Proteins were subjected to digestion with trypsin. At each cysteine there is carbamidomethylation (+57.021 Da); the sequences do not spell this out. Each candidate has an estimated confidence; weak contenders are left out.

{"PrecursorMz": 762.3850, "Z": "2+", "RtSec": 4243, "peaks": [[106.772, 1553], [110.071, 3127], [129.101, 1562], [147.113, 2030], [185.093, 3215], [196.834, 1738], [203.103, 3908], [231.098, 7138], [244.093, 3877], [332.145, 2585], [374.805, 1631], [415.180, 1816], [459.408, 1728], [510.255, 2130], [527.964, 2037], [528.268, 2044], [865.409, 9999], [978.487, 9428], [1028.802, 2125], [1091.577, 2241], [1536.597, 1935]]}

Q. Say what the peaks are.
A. 147.113 (y1+) | 865.409 (y7+) | 978.487 (y8+) | 1091.577 (y9+) | 231.098 (b2+) | 332.145 (b3+) | 129.101 (y1-H2O+) | 415.180 (b4-H2O+) | 528.268 (b5-H2O+) | 203.103 (a2+)

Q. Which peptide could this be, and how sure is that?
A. TETTLIEQNM[Oxidation]LSK
ID confidence: confident, 99%

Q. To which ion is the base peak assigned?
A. The ion y7+ accounts for m/z 865.409: the last 7 residues (EQNMLSK), charge 1+.

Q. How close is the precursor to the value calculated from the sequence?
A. The m/z calculates to 762.3847, so the error is +0.4 ppm.

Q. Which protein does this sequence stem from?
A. UPF0174 protein HP_1588 (HP_1588, O26107, Helicobacter pylori), residues 103 to 115.